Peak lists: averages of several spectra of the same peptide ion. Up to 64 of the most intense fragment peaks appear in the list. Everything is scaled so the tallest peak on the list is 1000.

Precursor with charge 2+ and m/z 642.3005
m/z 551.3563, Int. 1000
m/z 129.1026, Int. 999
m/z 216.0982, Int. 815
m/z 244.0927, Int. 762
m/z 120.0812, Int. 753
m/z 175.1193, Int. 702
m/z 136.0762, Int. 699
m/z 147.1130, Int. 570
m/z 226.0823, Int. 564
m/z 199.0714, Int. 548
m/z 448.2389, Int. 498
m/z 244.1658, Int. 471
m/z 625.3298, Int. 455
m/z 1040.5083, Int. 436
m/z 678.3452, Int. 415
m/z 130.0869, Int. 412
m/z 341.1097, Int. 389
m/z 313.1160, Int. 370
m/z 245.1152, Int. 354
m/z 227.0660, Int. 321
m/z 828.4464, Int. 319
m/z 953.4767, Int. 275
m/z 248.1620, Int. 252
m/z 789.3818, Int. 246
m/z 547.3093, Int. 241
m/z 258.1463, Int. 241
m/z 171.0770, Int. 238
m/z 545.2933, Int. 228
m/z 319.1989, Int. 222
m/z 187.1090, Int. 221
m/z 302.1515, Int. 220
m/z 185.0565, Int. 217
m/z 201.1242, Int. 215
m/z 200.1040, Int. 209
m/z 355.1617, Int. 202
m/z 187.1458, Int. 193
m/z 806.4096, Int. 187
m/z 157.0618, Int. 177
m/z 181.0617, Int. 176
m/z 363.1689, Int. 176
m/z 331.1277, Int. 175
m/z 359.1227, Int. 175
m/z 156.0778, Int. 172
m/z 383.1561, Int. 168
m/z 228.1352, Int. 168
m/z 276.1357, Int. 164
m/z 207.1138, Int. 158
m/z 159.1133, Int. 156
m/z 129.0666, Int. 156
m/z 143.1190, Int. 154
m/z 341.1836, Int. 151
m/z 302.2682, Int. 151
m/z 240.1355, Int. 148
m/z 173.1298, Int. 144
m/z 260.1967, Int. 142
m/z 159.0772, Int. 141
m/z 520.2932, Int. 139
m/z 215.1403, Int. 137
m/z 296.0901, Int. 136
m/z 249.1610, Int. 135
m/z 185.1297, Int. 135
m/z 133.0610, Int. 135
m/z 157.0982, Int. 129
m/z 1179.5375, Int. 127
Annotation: 147.11 = y1 | 248.16 = y2 | 319.20 = y3 | 448.24 = y4 | 547.31 = y5 | 678.35 = y6 | 806.41 = y7 | 953.48 = y8 | 1040.51 = y9 | 244.09 = b2 | 331.13 = b3 | 129.10 = y1-H2O | 130.09 = y1-NH3 | 789.38 = y7-NH3 | 226.08 = b2-H2O | 227.07 = b2-NH3 | 313.12 = b3-H2O | 216.10 = a2 | 363.17 = int SFQ | 120.08 = Imm-F
Hits:
1. NESFQMVEATK, 99%
Molecular formula: C54H86N14O20S; Calculated monoisotopic mass: 1282.5864 Da; Intensity explained: 44%; Bonds covered: 9 of 10; Order not fixed by the main ion series: N1-E2

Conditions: The sample material stems from Escherichia coli. These are HCD spectra.